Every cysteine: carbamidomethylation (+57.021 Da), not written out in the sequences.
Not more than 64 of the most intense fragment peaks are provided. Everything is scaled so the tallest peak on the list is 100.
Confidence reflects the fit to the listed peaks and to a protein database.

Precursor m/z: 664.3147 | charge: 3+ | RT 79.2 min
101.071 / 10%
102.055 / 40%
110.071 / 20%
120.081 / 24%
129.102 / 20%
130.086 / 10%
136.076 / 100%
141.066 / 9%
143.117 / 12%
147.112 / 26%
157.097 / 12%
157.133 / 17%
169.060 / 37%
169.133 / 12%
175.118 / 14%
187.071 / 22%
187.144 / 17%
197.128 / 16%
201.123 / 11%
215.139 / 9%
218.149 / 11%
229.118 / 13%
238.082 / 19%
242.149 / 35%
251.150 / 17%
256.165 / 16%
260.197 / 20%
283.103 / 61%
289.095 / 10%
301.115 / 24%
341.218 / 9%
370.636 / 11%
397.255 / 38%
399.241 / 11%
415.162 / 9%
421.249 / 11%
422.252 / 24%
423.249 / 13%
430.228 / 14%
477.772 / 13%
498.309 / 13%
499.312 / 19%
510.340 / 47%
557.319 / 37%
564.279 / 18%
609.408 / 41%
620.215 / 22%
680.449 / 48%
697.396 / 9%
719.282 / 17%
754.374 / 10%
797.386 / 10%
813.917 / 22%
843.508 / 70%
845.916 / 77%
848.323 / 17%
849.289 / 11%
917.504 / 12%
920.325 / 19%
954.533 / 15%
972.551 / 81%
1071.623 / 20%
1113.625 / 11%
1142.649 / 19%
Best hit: EGNPSM[Oxidation]GCAVEYAVLHLK [99%]
Modified residues: oxidation on M6 | Calculated monoisotopic mass: 1989.9288 Da | Precursor error: -3.3 ppm | Explained intensity: 69%
Assignments:
* 102.055 = a1
* 110.071 = immonium H
* 129.102 = y1-H2O
* 130.086 = y1-NH3
* 136.076 = immonium Y
* 147.112 = y1
* 169.060 = b2-H2O
* 187.071 = b2
* 201.123 = int. VE-CO
* 229.118 = int. VE
* 251.150 = int. LH
* 260.197 = y2
* 283.103 = b3-H2O
* 289.095 = int. GCA
* 301.115 = b3
* 397.255 = y3
* 422.252 = y7++
* 477.772 = y8-H2O++
* 510.340 = y4
* 564.279 = y15+++
* 609.408 = y5
* 620.215 = int. PSM[Oxidation]GCA
* 680.449 = y6
* 797.386 = y14++
* 813.917 = y15-CH4SO++
* 843.508 = y7
* 845.916 = y15++
* 849.289 = b8
* 920.325 = b9
* 954.533 = y8-H2O
* 972.551 = y8
* 1071.623 = y9
* 1142.649 = y10

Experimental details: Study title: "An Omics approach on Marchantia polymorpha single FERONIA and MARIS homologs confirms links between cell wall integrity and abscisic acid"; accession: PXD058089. The sample is from Marchantia polymorpha. The proteins underwent trypsin digestion. Data were collected with HCD fragmentation on Q Exactive Plus.